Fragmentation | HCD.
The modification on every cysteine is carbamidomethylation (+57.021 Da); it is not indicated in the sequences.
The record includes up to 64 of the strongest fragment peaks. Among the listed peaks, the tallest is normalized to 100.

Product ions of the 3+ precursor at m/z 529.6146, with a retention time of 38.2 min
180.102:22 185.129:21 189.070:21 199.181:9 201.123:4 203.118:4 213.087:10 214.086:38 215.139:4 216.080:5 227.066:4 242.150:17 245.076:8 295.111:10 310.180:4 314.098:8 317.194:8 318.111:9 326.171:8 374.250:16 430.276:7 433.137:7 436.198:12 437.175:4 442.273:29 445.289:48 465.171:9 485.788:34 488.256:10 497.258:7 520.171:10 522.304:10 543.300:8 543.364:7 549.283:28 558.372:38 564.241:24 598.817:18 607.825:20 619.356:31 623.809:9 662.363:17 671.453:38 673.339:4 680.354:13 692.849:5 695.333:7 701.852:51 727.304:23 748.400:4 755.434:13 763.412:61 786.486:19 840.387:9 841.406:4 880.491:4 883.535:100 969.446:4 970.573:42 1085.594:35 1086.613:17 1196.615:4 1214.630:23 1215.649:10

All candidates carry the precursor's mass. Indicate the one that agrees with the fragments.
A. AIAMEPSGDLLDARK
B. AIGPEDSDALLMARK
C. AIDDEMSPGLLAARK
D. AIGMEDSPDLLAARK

D. Number of matched b and y ions: 3 for A, 6 for B, 7 for C and 17 for D.

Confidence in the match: 0.99
Interpreted peaks:
  374.250 y3+
  445.289 y4+
  558.372 y5+
  671.453 y6+
  786.486 y7+
  883.535 y8+
  442.273 y8++
  970.573 y9+
  485.788 y9++
  1085.594 y10+
  543.300 y10++
  1214.630 y11+
  607.825 y11++
  673.339 y12++
  701.852 y13++
  185.129 b2+
  242.150 b3+
  1196.615 y11-H2O+
  598.817 y11-H2O++
  692.849 y13-H2O++
  189.070 internal GM
  213.087 internal PD
  227.066 internal ED-H2O
  245.076 internal ED
  318.111 internal GME
  326.171 internal PDL
  433.137 internal GMED